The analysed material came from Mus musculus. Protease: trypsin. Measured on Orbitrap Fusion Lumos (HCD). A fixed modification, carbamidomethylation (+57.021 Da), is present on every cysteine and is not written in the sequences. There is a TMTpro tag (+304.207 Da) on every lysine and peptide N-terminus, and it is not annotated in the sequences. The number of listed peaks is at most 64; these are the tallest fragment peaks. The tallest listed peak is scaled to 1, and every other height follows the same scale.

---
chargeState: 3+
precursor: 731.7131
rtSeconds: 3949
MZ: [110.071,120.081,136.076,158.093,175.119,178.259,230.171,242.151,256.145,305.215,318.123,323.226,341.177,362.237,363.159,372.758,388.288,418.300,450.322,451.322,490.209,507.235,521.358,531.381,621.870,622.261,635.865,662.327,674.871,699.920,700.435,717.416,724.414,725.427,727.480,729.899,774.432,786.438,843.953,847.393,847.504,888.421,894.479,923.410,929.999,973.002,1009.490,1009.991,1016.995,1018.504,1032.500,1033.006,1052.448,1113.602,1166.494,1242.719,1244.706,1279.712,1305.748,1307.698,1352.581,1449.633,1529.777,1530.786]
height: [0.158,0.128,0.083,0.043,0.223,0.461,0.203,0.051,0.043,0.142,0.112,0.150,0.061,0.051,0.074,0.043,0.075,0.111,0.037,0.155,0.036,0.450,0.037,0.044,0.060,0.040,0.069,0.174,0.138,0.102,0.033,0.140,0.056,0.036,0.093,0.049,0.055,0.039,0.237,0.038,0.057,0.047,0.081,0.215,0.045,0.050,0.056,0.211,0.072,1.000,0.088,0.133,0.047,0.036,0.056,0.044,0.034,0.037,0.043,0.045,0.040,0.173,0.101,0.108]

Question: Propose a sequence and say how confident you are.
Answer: LIGRPWNEGMLDTACR (confidence 0.99)

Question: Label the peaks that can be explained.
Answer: y4 at 507.24 | b12++ at 843.95 | y1 at 175.12 | y8 at 923.41 | y12 at 1449.63 | intact tag at 305.22 | y2-NH3 at 318.12 | b1 at 418.30 | b4-NH3 at 727.48 | b13++ at 894.48 | b8++ at 635.87 | y10 at 1166.49 | b10++ at 729.90 | y9 at 1052.45 | y15++ at 888.42 | b14++ at 930.00 | b2 at 531.38 | b4++ at 372.76 | y1-NH3 at 158.09 | y5 at 622.26 | y11 at 1352.58 | b11++ at 786.44 | y4-NH3 at 490.21

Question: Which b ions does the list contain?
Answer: b1, b2, b4, b8, b10, b11, b12, b13 and b14.